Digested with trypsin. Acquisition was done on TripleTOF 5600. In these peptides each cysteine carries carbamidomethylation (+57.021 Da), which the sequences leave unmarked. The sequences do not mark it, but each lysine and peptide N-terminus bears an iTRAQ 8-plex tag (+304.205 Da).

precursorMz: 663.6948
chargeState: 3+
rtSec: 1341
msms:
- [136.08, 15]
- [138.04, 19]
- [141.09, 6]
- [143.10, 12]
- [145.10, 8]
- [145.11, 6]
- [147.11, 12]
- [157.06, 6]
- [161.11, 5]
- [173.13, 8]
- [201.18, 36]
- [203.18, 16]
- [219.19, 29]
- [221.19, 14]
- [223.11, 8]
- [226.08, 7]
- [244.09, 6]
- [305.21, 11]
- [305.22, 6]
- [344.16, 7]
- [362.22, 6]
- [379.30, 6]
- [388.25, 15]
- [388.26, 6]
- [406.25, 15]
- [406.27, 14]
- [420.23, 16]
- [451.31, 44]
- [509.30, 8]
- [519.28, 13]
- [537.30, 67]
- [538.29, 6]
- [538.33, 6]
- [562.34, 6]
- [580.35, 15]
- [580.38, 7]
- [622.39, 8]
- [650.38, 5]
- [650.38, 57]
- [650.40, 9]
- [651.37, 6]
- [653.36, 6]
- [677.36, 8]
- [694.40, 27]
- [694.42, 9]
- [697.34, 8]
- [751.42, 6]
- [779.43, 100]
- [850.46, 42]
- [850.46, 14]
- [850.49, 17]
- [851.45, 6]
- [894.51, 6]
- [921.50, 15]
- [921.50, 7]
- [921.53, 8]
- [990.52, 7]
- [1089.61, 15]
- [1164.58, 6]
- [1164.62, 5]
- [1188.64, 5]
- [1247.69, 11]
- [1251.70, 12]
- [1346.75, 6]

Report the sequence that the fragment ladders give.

The precursor's neutral mass is 1988.063 Da, given m/z 663.6948 and charge 3+.

y series, read from the C-terminus, beginning at water plus a proton (19.018):
y1 451.31: +432.29 = K(+304.21)
y3 694.40: +243.09 = a gap that may be D + Q, or E + N, or G + W (this step gives no order)
y5 894.51: +200.11 = a gap that may be L/I + S, or T + V (this step gives no order)
Final y -> MH+: 1094.56 = a gap, left open

The b ions, taken from the N-terminus, build up from a proton (1.007):
b1 406.27: +405.26 = T with the terminal +304.21
b2 537.30: +131.03 = M
b3 650.38: +113.08 = L/I
b4 779.43: +129.05 = E
b5 850.46: +71.03 = A
b6 921.50: +71.04 = A

From b 921.50, y 894.51 and the neutral mass: 174.07 = tentatively S + S

That gives TMLEAA[gap 174.07][gap 200.11][gap 243.09]K; these steps do not settle the rest. L stands for leucine or isoleucine, which have the same mass.

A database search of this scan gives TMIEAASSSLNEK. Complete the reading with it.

Gap 174.07 -> SS (174.064)
Gap 200.11 -> SL (200.116)
Gap 243.09 -> NE (243.086)
The whole peptide comes to 1988.071 Da, against 1988.063 measured.

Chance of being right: 99%
Assignments:
NE-H2O internal	226.08
NE internal	244.09
b1	406.27
y1	451.31
a2	509.30
b2-H2O	519.28
b2	537.30
a3	622.39
b3	650.38
y3-NH3	677.36
y3	694.40
a4	751.42
b4	779.43
b5	850.46
y5	894.51
b6	921.50
b7-H2O	990.52
b9-H2O	1164.58